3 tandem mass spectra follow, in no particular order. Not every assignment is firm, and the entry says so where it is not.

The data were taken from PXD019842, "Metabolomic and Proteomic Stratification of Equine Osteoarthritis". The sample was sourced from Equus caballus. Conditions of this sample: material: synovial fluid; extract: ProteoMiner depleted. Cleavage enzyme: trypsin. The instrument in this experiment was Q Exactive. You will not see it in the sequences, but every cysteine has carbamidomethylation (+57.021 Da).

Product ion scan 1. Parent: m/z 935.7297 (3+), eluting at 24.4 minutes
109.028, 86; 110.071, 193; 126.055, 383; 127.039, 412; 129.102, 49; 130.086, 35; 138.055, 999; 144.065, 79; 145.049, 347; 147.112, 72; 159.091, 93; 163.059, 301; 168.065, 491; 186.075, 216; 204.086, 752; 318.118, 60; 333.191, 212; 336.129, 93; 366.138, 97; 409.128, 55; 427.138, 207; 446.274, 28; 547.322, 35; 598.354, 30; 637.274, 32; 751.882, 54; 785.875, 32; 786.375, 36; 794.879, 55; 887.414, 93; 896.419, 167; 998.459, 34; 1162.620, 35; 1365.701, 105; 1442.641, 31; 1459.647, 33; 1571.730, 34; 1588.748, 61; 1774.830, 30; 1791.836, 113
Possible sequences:
#1 ECHPIQN[Glycan:HexNAc2Hex5]YTIWK (confidence 90%)
Theoretical neutral mass: 2804.1733 Da; Bonds covered: 6 of 11
Peak identities: HexNAc fragment oxonium 138.055 | HexNAc oxonium 204.086 | HexNAc-2H2O oxonium 168.065 | HexNAc-H2O oxonium 186.075 | y(2) 333.191 | b(3) 427.138 | imm H 110.071 | Y1^2 896.419 | Y1 1791.836 | HexHexNAc oxonium 366.138 | imm W 159.091 | HexNAc fragment oxonium 144.065 | y(1) 147.112 | Y0 1588.748 | b(3)-18 409.128 | Y0^2 794.879 | y(1)-18 129.102 | y(9) 1162.620 | y(1)-17 130.086 | y(4) 547.322 | b(5) 637.274 | b(11) 1442.641 | y(3) 446.274

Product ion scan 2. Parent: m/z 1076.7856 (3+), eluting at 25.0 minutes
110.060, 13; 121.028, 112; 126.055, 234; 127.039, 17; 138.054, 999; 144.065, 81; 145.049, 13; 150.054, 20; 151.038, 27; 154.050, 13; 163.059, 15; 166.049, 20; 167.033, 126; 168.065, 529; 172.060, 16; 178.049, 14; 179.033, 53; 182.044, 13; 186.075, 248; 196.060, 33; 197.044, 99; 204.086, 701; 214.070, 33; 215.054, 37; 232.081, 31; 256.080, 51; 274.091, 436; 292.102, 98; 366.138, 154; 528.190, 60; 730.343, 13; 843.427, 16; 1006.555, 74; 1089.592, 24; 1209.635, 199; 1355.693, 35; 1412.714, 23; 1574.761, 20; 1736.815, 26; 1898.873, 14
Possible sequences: no peptide assigned

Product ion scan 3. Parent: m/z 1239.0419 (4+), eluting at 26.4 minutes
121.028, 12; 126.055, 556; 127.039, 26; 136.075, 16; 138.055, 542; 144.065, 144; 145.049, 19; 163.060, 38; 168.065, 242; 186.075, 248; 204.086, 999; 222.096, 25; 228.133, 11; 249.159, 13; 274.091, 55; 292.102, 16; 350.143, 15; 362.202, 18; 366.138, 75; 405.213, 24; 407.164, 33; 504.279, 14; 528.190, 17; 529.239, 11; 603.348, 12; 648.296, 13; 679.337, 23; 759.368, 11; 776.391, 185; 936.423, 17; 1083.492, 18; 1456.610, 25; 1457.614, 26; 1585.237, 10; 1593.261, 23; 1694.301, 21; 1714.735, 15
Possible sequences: no reliable match